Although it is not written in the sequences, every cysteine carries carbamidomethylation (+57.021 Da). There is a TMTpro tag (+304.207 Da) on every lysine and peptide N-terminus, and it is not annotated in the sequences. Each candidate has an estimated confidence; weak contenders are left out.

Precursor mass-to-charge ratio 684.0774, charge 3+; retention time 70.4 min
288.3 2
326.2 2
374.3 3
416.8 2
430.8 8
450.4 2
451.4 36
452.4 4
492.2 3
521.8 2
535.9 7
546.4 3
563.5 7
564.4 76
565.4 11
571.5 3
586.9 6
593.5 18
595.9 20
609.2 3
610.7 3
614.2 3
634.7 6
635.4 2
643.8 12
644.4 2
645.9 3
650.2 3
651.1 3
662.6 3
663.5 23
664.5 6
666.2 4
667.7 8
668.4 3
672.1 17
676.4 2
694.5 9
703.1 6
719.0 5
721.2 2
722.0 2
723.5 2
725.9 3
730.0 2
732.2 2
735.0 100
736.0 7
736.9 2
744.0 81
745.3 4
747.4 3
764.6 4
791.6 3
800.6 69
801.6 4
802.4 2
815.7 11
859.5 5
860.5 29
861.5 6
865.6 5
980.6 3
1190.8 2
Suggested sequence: HTGFIPLDTTVLK (secure)
Calculated monoisotopic mass: 2049.2120 Da | Matched intensity: 77% | Backbone bonds with an ion: 8 of 12 | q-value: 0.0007 | Organism: Homo sapiens | Observed mass: 2049.210 Da | Peptide ends: one end was not made by the enzyme
Ion assignments:
288.3 2 none
326.2 2 none
374.3 3 none
416.8 2 none
430.8 8 b(5)++
450.4 2 none
451.4 36 y(1)
452.4 4 y(1) isotope
492.2 3 none
521.8 2 none
535.9 7 b(7)++
546.4 3 y(2)-H2O
563.5 7 none
564.4 76 y(2)
565.4 11 y(2) isotope
571.5 3 none
586.9 6 none
593.5 18 b(8)++
595.9 20 y(8)++
609.2 3 none
610.7 3 none
614.2 3 none
634.7 6 none
635.4 2 none
643.8 12 b(9)++ or y(9)-H2O++
644.4 2 none
645.9 3 none
650.2 3 none
651.1 3 none
662.6 3 none
663.5 23 y(3)
664.5 6 y(3) isotope
666.2 4 none
667.7 8 none
668.4 3 none
672.1 17 none
676.4 2 none
694.5 9 b(10)++
703.1 6 none
719.0 5 none
721.2 2 none
722.0 2 none
723.5 2 none
725.9 3 none
730.0 2 none
732.2 2 none
735.0 100 b(11)-H2O++
736.0 7 none
736.9 2 none
744.0 81 b(11)++
745.3 4 none
747.4 3 b(4)
764.6 4 y(4)
791.6 3 none
800.6 69 b(12)++
801.6 4 none
802.4 2 none
815.7 11 none
859.5 5 none
860.5 29 b(5)
861.5 6 b(5) isotope
865.6 5 y(5)
980.6 3 y(6)
1190.8 2 y(8)

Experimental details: Sample organism: Homo sapiens. Sample details: material: retina (macular punch inferior to fovea); mixed in multiplex: post-mortem interval 12 h and 18 h, 7 donors; fraction: high pH fraction 32% acetonitrile. Protein digestion was performed with trypsin. These are CID spectra acquired on Orbitrap Eclipse. Fragment masses are of low resolution, good to about 0.5 m/z.